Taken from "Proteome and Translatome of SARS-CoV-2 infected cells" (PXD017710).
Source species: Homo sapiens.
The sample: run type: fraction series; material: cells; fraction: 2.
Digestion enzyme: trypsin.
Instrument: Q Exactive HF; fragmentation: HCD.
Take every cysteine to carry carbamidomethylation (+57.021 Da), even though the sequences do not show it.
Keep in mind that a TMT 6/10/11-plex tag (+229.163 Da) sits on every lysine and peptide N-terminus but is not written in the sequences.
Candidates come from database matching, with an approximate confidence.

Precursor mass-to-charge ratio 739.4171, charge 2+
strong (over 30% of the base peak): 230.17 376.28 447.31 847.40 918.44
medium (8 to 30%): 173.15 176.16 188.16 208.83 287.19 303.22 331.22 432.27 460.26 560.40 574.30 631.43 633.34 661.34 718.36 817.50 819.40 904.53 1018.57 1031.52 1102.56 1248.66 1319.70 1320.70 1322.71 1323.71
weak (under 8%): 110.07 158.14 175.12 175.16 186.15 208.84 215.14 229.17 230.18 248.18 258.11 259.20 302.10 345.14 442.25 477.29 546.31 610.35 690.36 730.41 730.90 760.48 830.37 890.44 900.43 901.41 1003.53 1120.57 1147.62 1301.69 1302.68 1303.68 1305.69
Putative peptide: TENSGEALAK
ID confidence: very strong
Modifications: only the fixed ones; Explained intensity: 74%; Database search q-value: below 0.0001; Source protein: Thymocyte nuclear protein 1 (THYN1, Q9P016); Species: Homo sapiens; Precursor neutral mass: 1476.820 Da; Stretches of unproven order: none
Annotated peaks: 230.17 -> whole tag; 258.11 -> GEA internal; 303.22 -> a(1); 331.22 -> b(1); 345.14 -> SGEA internal; 376.28 -> y(1); 432.27 -> a(2); 442.25 -> b(2)-H2O; 447.31 -> y(2); 460.26 -> b(2); 546.31 -> a(3); 560.40 -> y(3); 574.30 -> b(3); 631.43 -> y(4); 633.34 -> a(4); 661.34 -> b(4); 690.36 -> a(5); 718.36 -> b(5); 730.41 -> precursor-H2O(2+); 730.90 -> precursor-NH3(2+); 760.48 -> y(5); 817.50 -> y(6); 819.40 -> a(6); 830.37 -> b(6)-NH3; 847.40 -> b(6); 890.44 -> a(7); 900.43 -> b(7)-H2O; 901.41 -> b(7)-NH3; 904.53 -> y(7); 918.44 -> b(7); 1003.53 -> a(8); 1018.57 -> y(8); 1031.52 -> b(8); 1102.56 -> b(9); 1147.62 -> y(9)